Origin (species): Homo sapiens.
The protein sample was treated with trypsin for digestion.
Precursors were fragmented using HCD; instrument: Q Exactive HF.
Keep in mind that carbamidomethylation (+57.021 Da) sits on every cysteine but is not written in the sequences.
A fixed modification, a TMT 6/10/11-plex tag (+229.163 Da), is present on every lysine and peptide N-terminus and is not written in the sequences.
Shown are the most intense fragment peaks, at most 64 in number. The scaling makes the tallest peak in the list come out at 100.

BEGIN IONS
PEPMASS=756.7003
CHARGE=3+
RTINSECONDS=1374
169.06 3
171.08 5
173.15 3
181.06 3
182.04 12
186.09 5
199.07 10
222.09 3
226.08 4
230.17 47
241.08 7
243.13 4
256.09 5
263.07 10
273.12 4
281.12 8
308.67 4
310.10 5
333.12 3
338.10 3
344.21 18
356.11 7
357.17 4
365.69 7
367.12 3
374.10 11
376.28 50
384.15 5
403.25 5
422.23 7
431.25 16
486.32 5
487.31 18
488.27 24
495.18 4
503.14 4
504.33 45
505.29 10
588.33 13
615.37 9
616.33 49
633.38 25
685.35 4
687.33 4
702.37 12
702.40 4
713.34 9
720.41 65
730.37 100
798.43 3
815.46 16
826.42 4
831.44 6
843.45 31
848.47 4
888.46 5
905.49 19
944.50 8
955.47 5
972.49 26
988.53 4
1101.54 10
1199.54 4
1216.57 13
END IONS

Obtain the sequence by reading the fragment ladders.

A neutral mass of 2267.079 Da follows from the precursor at m/z 756.7003 with charge 3+.

In the y series, reading runs from the C-terminus and begins at water plus a proton (19.018):
y1 376.28: +357.26 = K(+229.16)
y2 504.33: +128.05 = Q
y3 633.38: +129.05 = E
y4 720.41: +87.03 = S
y5 848.47: +128.06 = Q
y6 905.49: +57.02 = G
MH+ exceeds the last y ion by 1362.60, corresponding to residues not identified by this step

b series, reading in from the N-terminus, initial value a proton (1.007):
b1 344.21: +343.20 = N with the terminal +229.16
b2 431.25: +87.04 = S
b3 488.27: +57.02 = G
b4 616.33: +128.06 = Q
b5 730.37: +114.04 = N
b6 843.45: +113.08 = L/I
b7 972.49: +129.04 = E
b8 1101.54: +129.05 = E
b9 1216.57: +115.03 = D

Across the two ladders, b 1216.57 to the complement of y 905.49: 147.03 = M(+15.99)

Calculated mass 2267.074 Da; matched peptide NSGQNLEEDM[Oxidation]GQSEQK. The steps do not tell L from I, so the letters chosen there are not shown by the ladders.

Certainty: 0.99
Assigned peaks: 186.09: GQ internal | 230.17: intact tag | 243.13: LE internal | 263.07: DM[Oxidation] internal | 273.12: SGQ internal | 333.12: M[Oxidation]GQ internal | 344.21: b1 | 357.17: NLE internal | 376.28: y1 | 403.25: a2 | 431.25: b2 | 486.32: y2-H2O | 487.31: y2-NH3 | 488.27: b3 | 504.33: y2 | 588.33: a4 | 615.37: y3-H2O | 616.33: b4 | 633.38: y3 | 702.37: a5 | 702.40: y4-H2O | 713.34: b5-NH3 | 720.41: y4 | 730.37: b5 | 815.46: a6 | 826.42: b6-NH3 | 831.44: y5-NH3 | 843.45: b6 | 848.47: y5 | 888.46: y6-NH3 | 905.49: y6 | 944.50: a7 | 955.47: b7-NH3 | 972.49: b7 | 988.53: y7-CH4SO | 1101.54: b8 | 1199.54: b9-NH3 | 1216.57: b9